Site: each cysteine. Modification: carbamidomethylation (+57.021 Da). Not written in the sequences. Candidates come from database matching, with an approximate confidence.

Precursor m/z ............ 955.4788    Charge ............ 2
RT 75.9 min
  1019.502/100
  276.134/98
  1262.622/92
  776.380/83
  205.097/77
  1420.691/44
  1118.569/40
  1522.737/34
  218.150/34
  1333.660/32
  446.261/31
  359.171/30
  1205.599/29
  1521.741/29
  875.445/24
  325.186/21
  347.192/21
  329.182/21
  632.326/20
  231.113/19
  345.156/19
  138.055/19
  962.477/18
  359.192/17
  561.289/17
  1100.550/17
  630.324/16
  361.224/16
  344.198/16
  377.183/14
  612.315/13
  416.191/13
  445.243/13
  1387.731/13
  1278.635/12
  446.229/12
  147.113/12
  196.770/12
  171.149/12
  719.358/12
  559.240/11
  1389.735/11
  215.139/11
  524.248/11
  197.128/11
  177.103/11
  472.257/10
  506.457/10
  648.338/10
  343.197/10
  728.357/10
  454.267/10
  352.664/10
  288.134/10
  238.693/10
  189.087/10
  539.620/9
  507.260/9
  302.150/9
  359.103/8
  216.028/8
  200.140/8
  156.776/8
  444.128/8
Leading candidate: FGALTSAGSVGSVGSADVEAK
Confidence: 0.99
Modified residues: none
Monoisotopic mass: 1908.9429 Da
Precursor error: +0.1 ppm
Share of listed intensity explained: 71%
Protein: SAP domain-containing protein (sarnp, A0A8C4EY51)
Position in protein: 184-204
Organism: Dicentrarchus labrax
Observed mass: 1908.943 Da
Residues whose order the peaks leave open: F1-G2
Annotation: 147.113 y1; 218.150 y2; 347.192 y3; 446.261 y4; 561.289 y5; 632.326 y6; 719.358 y7; 776.380 y8; 875.445 y9; 962.477 y10; 1019.502 y11; 1118.569 y12; 1205.599 y13; 1262.622 y14; 1333.660 y15; 1420.691 y16; 1521.741 y17; 205.097 b2; 276.134 b3; 648.338 b7; 1278.635 b15; 200.140 y2-18; 329.182 y3-18; 1100.550 y12-18; 472.257 b5-18; 630.324 b7-18; 177.103 a2; 189.087 TS internal; 197.128 LT-18 internal; 215.139 LT internal; 343.197 GALT internal; 1522.737 y17 M+1

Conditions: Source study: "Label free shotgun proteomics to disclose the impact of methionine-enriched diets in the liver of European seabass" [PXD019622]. The material is from Dicentrarchus labrax. Conditions of this sample: material: liver; time: 85 days of feeding. The digesting enzyme was trypsin. Source instrument: Q Exactive.